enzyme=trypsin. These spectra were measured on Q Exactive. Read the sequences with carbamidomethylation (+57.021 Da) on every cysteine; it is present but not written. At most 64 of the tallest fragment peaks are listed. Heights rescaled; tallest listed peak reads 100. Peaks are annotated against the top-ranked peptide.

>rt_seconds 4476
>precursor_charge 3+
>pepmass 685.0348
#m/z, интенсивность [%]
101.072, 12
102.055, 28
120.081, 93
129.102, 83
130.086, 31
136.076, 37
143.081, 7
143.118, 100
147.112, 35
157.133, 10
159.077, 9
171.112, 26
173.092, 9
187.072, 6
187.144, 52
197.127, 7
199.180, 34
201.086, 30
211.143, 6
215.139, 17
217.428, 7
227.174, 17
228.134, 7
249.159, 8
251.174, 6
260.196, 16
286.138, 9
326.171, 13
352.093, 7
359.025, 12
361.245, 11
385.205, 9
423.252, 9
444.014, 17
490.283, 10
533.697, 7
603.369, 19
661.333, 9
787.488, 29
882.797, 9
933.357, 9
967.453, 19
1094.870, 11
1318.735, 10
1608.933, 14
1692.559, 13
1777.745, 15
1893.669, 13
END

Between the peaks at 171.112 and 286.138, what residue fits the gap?
Observed 115.026, residue mass 115.027, matched to aspartate (D).

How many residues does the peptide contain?
Number of residues: 19.

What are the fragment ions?
a2 at 143.118 | imm F at 120.081 | y1-H2O at 129.102 | internal TL-CO at 187.144 | imm Y at 136.076 | y1 at 147.112 | internal LI-CO at 199.180 | y1-NH3 at 130.086 | internal AE at 201.086 | y7 at 787.488 | imm E at 102.055 | b2 at 171.112 | b9 at 967.453 | y5 at 603.369 | internal TL at 215.139 | internal LI at 227.174 | y2 at 260.196 | y3 at 361.245 | y4 at 490.283 | internal AE-CO at 173.092 | b3 at 286.138 | internal GE-CO at 159.077 | internal AEAL at 385.205 | internal TL-H2O at 197.127 | internal GE at 187.072

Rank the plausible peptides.
GLDGFYKGEVAEALIETLK
Confidence: high

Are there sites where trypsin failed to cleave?
1 found, after K7.

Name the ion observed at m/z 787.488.
m/z 787.488 = y7; the last 7 residues (ALIETLK), charge 1+.

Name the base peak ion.
Peak m/z 143.118 -> a2: the first 2 residues (GL), charge 1+, minus CO.

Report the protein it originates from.
Glutathione hydrolase proenzyme (ggt, A0A0B7GPJ9, Treponema phagedenis), residues 256 to 274.